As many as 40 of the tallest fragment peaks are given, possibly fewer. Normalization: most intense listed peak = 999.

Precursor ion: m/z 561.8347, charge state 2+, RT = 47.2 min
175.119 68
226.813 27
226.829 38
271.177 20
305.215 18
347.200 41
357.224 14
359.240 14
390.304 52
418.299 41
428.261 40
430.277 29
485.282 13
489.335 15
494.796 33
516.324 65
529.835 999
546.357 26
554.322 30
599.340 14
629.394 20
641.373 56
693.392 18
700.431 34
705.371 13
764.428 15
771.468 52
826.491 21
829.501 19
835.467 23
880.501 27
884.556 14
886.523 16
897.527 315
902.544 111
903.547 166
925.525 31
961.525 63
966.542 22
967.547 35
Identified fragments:
529.835 → p-64^2
175.119 → y1
641.373 → y7-64
390.304 → a1
771.468 → b6-64
418.299 → b1
700.431 → b5-64
430.277 → y4
546.357 → b3
835.467 → b6
271.177 → y2-17
629.394 → b4-64
693.392 → b4
305.215 → intact tag
489.335 → b2
764.428 → b5
884.556 → b7-64
359.240 → y3
705.371 → y7
Likeliest peptide: [TMTpro]-IAGM[Oxidation]AALR (0.90)
Modified residues: a TMTpro tag on the N-terminus and oxidation on M4
Molecular formula: C42[13C]7H88N12[15N]2O13S
Calculated mass: 1121.6552 Da
Precursor error: -0.3 ppm
Intensity explained: 57%
Backbone bonds with an ion: 7 of 7
Precursor neutral mass: 1121.655 Da
Order not shown by the fragments: none

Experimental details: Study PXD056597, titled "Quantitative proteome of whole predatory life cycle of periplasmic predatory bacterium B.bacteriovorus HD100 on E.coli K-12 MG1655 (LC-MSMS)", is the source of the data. The sample under study is from Bdellovibrio bacteriovorus HD100. Conditions of this sample: strain: HD100 and K-12 MG1655; material: cell pellet; genotype: wild type; medium: Ca/HEPES buffer. The peptides result from digestion with trypsin. Source instrument: Orbitrap Fusion Lumos.